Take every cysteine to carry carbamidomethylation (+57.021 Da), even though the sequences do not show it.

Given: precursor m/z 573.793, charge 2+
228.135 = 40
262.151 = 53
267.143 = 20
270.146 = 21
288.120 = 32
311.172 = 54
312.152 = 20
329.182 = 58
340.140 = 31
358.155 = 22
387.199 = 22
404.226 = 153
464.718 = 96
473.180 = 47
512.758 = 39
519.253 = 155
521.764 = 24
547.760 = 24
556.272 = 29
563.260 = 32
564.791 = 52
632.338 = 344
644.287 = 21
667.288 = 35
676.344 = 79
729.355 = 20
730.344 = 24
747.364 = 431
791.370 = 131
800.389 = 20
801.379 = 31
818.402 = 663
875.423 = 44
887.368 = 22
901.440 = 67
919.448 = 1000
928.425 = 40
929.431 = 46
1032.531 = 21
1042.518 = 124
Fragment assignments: 404.226 y3 +QTR, 519.253 y4 +D, 632.338 y5 +L, 747.364 y6 +D, 818.402 y7 +A, 919.448 y8 +T, 1032.531 y9 +L, 228.135 b2 +NL, 329.182 b3 +T, 387.199 y3-NH3, 729.355 y6-H2O, 730.344 y6-NH3, 800.389 y7-H2O, 801.379 y7-NH3, 901.440 y8-H2O, 311.172 b3-H2O, 564.791 precursor-H2O 2+, 288.120 internal TAD
Putative peptide: NLTADLDQTR
Probability correct: 99%
Modified residues: none
Cleavages seen: 7 of 9
Measured neutral mass: 1145.571 Da
Order taken from the database: Q8-R10
Likely also present: GYHDLWDSR [z=2] - 262.151 y2, 473.180 b4, 563.260 y4, 676.344 y5, 791.370 y6, 887.368 b7, 928.425 y7

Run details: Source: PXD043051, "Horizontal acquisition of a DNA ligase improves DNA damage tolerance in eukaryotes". Organism(s): Adineta vaga. Conditions of this sample: material: whole animal soluble protein extract. Protease for the digest: trypsin. The peptides were measured on timsTOF Pro.